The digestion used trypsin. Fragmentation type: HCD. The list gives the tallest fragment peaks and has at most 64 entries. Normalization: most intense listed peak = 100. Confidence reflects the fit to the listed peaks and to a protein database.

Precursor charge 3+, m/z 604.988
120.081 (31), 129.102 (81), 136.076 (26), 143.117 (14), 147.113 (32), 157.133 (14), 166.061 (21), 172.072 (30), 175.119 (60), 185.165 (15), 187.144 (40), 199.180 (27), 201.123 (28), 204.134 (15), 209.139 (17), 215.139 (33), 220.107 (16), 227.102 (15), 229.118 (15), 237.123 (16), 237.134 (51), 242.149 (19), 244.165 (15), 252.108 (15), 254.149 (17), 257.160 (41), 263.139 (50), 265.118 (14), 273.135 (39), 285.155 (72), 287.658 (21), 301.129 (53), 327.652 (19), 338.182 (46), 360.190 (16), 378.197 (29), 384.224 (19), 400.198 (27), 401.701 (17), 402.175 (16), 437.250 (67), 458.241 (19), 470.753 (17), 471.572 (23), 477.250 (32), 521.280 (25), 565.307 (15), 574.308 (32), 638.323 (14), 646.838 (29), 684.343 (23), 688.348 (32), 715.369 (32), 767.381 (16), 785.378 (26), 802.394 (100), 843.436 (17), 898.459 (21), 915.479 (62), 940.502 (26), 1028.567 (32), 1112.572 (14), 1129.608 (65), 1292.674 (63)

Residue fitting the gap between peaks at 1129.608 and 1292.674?
Gap: 163.066 | Match: tyrosine (Y) | Residue mass: 163.063

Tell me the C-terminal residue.
Arginine (R).

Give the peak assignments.
175.119,y1
338.182,y2
437.250,y3
574.308,y4
287.658,y4 2+
688.348,y5
802.394,y6
401.701,y6 2+
915.479,y7
458.241,y7 2+
1028.567,y8
1129.608,y9
565.307,y9 2+
1292.674,y10
646.838,y10 2+
715.369,y11 2+
172.072,b2
285.155,b3
384.224,b4
521.280,b5
684.343,b6
898.459,y7-NH3
1112.572,y9-NH3
638.323,y10-NH3 2+
767.381,b7-H2O
257.160,a3
187.144,int. TI-CO
209.139,int. VH-CO
215.139,int. TI
237.123,int. YT-CO
237.134,int. VH
252.108,int. NH
263.139,int. VY
265.118,int. YT
273.135,int. HY-CO
301.129,int. HY
400.198,int. VHY
402.175,int. HYT
136.076,imm. Y

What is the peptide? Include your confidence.
[Carbamyl]-GAIVHYTILNNHVYR (0.99)

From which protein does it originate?
Protein O-glucosyltransferase 3 (POGLUT3, Q7Z4H8), residues 191 to 205.

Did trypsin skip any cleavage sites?
No missed cleavages.

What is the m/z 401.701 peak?
The identity of the m/z 401.701 peak is y6 2+: the last 6 residues (NNHVYR), charge 2+.

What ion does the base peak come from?
Peak at m/z 802.394, assigned y6: the last 6 residues (NNHVYR), charge 1+.